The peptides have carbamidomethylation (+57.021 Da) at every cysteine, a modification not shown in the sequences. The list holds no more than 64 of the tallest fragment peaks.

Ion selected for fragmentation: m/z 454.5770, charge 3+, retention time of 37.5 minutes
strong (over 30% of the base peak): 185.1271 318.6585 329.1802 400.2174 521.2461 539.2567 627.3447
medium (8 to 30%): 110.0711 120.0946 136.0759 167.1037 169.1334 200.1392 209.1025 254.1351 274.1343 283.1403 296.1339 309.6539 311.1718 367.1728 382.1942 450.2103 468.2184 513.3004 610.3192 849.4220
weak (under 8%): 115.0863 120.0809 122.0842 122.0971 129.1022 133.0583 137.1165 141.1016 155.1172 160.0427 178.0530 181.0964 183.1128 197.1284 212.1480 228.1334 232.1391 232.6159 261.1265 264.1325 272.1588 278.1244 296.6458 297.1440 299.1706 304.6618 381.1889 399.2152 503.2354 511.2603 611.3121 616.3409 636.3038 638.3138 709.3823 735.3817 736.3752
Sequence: SAHATAPVNIAGSR[Label:13C(6)15N(4)] (almost certain)
Modified residues: a heavy SILAC label on R14
Calculated mass: 1360.7087 Da
Error: +0.4 ppm
Bonds covered: 11 of 13
From protein: Serine/arginine repetitive matrix protein 2 (SRRM2, Q9UQ35)
Position in protein: 2343-2356
Taxon: Homo sapiens
Observed mass: 1360.709 Da
Order not shown by the fragments: S1-H3
Annotation: 400.2174 (y4+) | 329.1802 (y3+) | 539.2567 (b6+) | 521.2461 (b6-H2O+) | 627.3447 (y6+) | 185.1271 (y1+) | 318.6585 (b7++) | 110.0711 (imm H) | 513.3004 (y5+) | 200.1392 (int. NI-CO) | 309.6539 (b7-H2O++) | 296.1339 (b3+) | 450.2103 (b5-H2O+) | 367.1728 (b4+) | 311.1718 (y3-H2O+) | 610.3192 (y6-NH3+) | 169.1334 (int. PV-CO) | 849.4220 (b9+) | 468.2184 (b5+) | 209.1025 (int. AH) | 278.1244 (b3-H2O+) | 228.1334 (int. NI) | 735.3817 (b8+) | 709.3823 (y7-NH3+) | 197.1284 (int. PV) | 381.1889 (int. AHAT) | 261.1265 (b6-H2O++) | 511.2603 (a6+) | 636.3038 (b7+) | 272.1588 (y2+) | 299.1706 (int. NIA)

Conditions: The sample was obtained from Homo sapiens. SILAC labelling (light naive, heavy SBP-eIF4A1); streptavidin pulldown from lysates; pulldowns pooled; LC-MS/MS on Q Exactive. Sample details: strain: HEK293; material: cells; extract: streptavidin pulldown; silac mix: light naive cells vs heavy SBP-tagged eIF4A1-expressing cells. Proteins were subjected to digestion with trypsin. The instrument was Q Exactive.